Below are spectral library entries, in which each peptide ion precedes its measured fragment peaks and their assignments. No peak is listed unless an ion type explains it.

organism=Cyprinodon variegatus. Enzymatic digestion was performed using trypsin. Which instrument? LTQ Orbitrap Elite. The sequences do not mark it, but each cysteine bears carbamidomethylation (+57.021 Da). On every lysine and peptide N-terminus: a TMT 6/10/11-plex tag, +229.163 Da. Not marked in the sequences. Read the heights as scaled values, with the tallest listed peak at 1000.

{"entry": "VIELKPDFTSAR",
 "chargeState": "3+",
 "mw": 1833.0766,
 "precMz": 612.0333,
 "m_z": [112.087,120.081,158.092,175.119,230.170,301.244,316.161,329.239,360.154,442.323,571.366,581.304,684.448,696.329,696.884,700.927,776.355,793.383,1013.712,1041.706,1253.786,1263.715,1505.855],
 "rel_int": [54,69,118,382,1000,267,43,321,49,106,283,456,128,40,40,43,48,415,126,346,390,94,119],
 "label": ["imm. R-NH3","imm. F","y1-NH3","y1","whole tag","a1","y3-NH3","b1","int(PDF)","b2","b3","y5","b4","y6","y10^2","b8^2","y7-NH3","y7","a5","b5","b7","y9","y11"]}
Confidence in the match: 99%

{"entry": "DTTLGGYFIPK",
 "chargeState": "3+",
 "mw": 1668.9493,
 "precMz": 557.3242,
 "m_z": [120.081,136.076,230.170,345.197,376.276,446.245,473.329,519.295,529.281,547.293,586.410,632.381,642.367,660.377,717.398,746.422,774.420,909.487,937.483,1084.542],
 "rel_int": [457,407,188,62,262,70,1000,32,55,196,20,35,28,127,209,85,713,266,254,80],
 "label": ["imm. F","imm. Y","whole tag","b1","y1","b2","y2","a3","b3-H2O","b3","y3","a4","b4-H2O","b4","b5","a6","b6","a7","b7","b8"]}
Confidence in the match: 99%

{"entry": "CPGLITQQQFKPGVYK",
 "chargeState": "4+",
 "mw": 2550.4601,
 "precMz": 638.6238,
 "m_z": [101.071,120.081,136.075,230.170,362.208,376.276,390.201,539.337,544.276,575.372,629.359,648.906,657.358,695.426,770.441,792.484,871.487,880.508],
 "rel_int": [154,161,187,1000,85,298,343,189,566,98,138,112,764,114,189,475,117,122],
 "label": ["imm. Q","imm. F","imm. Y","whole tag","a1","y1","b1","y2","b3","y6^2","a4","y7^2","b4","y4","b5","y5","b6","b11^2"]}
Confidence in the match: 99%